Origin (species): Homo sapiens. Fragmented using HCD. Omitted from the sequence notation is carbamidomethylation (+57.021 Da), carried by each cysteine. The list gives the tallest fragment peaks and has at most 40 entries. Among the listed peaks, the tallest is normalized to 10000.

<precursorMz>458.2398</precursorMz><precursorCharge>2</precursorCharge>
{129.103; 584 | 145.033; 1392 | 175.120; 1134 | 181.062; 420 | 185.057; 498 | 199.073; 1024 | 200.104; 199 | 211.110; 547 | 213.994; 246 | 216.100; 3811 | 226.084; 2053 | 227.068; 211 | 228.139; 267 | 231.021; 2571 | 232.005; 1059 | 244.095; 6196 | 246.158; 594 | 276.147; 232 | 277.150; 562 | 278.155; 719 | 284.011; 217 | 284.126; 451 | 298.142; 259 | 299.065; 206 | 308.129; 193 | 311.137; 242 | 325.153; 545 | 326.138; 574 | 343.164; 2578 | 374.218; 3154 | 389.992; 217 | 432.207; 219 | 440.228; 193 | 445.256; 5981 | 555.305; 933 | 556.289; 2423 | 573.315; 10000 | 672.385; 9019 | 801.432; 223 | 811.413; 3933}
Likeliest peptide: NEVQAGAAR 0.99
Modifications: none
Precursor error: +8.8 ppm
Explained intensity: 74%
Species: Homo sapiens
Observed mass: 914.465 Da
Order not shown by the fragments: G6-A7
What each peak is:
{129.103; 584 [?] | 145.033; 1392 [?] | 175.120; 1134 [y(1)+] | 181.062; 420 [?] | 185.057; 498 [?] | 199.073; 1024 [?] | 200.104; 199 [internal-QA] | 211.110; 547 [?] | 213.994; 246 [?] | 216.100; 3811 [a(2)+] | 226.084; 2053 [b(2)-H2O+] | 227.068; 211 [b(2)-NH3+] | 228.139; 267 [internal-VQ] | 231.021; 2571 [?] | 232.005; 1059 [?] | 244.095; 6196 [b(2)+] | 246.158; 594 [y(2)+] | 276.147; 232 [?] | 277.150; 562 [?] | 278.155; 719 [?] | 284.011; 217 [?] | 284.126; 451 [?] | 298.142; 259 [?] | 299.065; 206 [?] | 308.129; 193 [?] | 311.137; 242 [?] | 325.153; 545 [b(3)-H2O+] | 326.138; 574 [b(3)-NH3+] | 343.164; 2578 [b(3)+] | 374.218; 3154 [y(4)+] | 389.992; 217 [?] | 432.207; 219 [?] | 440.228; 193 [?] | 445.256; 5981 [y(5)+] | 555.305; 933 [?] | 556.289; 2423 [y(6)-NH3+] | 573.315; 10000 [y(6)+] | 672.385; 9019 [y(7)+] | 801.432; 223 [y(8)+] | 811.413; 3933 [?]}